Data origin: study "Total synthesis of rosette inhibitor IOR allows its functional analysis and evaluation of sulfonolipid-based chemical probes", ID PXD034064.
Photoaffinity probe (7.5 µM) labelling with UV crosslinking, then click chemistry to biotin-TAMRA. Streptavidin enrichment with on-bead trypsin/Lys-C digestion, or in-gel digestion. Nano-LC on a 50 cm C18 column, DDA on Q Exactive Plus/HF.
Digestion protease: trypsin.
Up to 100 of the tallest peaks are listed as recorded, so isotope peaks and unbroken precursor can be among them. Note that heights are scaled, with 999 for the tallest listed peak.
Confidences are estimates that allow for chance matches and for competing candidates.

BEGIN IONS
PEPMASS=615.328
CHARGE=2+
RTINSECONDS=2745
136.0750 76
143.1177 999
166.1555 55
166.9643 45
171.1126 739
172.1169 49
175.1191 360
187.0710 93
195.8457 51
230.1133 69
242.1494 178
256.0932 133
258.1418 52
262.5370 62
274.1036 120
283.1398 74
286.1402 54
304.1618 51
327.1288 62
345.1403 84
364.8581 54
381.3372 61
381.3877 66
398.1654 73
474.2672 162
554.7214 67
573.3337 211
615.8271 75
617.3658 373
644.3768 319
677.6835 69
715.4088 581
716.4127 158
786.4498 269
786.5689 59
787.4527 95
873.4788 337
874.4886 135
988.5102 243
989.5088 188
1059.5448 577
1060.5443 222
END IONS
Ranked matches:
#1 AVADSAAAVVAER	almost certain, 99%
Modified residues: none | Formula: C51H88N16O19 | Matched intensity: 82% | Cleavages seen: 10 of 12 | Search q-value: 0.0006 | Protein match: Dynamin N-terminal domain-containing protein (PTSG_08093, F2UHZ3) | Protein positions: 622-634 | Stretches of unproven order: A1-V2, V10-A11
Explained peaks:
  143.1177 a2
  171.1126 b2
  172.1169 b2 isotope
  175.1191 y1
  187.0710 int(AD)
  230.1133 int(SAA)
  242.1494 b3
  256.0932 int(ADS-H2O)
  274.1036 int(ADS)
  286.1402 int(VAD)
  304.1618 y2
  345.1403 int(ADSA)
  474.2672 y4
  573.3337 y5
  644.3768 y6
  715.4088 y7
  716.4127 y7 isotope
  786.4498 y8
  787.4527 y8 isotope
  873.4788 y9
  874.4886 y9 isotope
  988.5102 y10
  989.5088 y10 isotope
  1059.5448 y11
  1060.5443 y11 isotope